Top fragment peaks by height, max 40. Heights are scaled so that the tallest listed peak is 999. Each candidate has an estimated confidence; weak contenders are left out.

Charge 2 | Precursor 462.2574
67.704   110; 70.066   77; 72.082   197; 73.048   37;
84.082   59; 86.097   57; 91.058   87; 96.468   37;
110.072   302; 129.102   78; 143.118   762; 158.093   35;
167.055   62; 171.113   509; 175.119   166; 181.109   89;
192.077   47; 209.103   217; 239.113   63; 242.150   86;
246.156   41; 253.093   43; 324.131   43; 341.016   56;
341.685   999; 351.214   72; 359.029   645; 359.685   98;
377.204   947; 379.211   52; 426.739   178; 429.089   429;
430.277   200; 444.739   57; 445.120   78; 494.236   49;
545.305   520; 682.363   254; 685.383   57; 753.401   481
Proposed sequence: AVAHDALAR (99%)
PTMs: none | Calculated monoisotopic mass: 922.4985 Da | Mass error: +1.9 ppm | Share of listed intensity explained: 75% | Order not shown by the fragments: A6-L7
Peaks accounted for: 72.08 Imm-V, 86.10 Imm-L/I, 110.07 Imm-H, 143.12 a2, 158.09 y1-NH3, 171.11 b2, 175.12 y1, 181.11 internal-AH-CO, 209.10 internal-AH, 242.15 b3, 246.16 y2, 253.09 internal-HD, 324.13 internal-AHD, 341.69 y6^2+, 351.21 a4, 377.20 y7^2+, 379.21 b4, 426.74 y8^2+, 430.28 y4, 494.24 b5, 545.31 y5, 682.36 y6, 753.40 y7

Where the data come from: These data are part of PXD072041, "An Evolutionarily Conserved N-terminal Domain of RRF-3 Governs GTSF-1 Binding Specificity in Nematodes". The study's record names Caenorhabditis briggsae and Pristionchus pacificus. The sample: material: whole animals (gravid adults); genotype: wild type; treatment: IgG control (rabbit IgG); time: adult; extract: immunoprecipitation. The protein sample was treated with trypsin for digestion. MS instrument: Q Exactive Plus | fragmentation: HCD.